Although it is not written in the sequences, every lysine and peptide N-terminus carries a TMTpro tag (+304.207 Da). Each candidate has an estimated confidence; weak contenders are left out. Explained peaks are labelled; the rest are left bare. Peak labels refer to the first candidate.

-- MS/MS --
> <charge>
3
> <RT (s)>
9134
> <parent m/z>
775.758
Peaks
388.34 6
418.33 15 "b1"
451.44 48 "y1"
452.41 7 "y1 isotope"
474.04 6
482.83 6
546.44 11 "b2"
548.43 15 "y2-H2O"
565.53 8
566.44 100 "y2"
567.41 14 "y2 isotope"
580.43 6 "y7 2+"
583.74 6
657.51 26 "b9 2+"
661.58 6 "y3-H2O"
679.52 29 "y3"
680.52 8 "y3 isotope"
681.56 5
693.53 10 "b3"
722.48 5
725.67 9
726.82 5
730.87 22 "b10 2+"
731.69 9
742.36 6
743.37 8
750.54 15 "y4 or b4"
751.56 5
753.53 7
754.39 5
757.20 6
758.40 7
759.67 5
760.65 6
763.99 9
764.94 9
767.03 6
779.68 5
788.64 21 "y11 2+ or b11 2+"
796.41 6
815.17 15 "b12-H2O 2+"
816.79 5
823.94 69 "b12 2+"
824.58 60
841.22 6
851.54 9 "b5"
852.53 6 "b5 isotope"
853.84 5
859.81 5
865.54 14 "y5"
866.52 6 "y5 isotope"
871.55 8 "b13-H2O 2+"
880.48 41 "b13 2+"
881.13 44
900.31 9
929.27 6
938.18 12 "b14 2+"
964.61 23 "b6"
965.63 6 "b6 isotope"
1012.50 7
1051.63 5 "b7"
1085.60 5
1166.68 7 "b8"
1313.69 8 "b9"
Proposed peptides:
- IQFGTLSDFFDALDK 99%
Monoisotopic mass: 2324.2549 Da
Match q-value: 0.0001
Precursor neutral mass: 2324.252 Da
Residues the ladder does not order: G4-T5, D11-A12

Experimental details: Sample origin: Homo sapiens. Sample details: strain: HEK293T; material: cultured cells; extract: AHA-labelled newly synthesized proteins, streptavidin enrichment. The digest was prepared with trypsin. Fragmentation by CID; spectra measured on Orbitrap Fusion Lumos. Expect fragment mass errors of up to 0.5 m/z.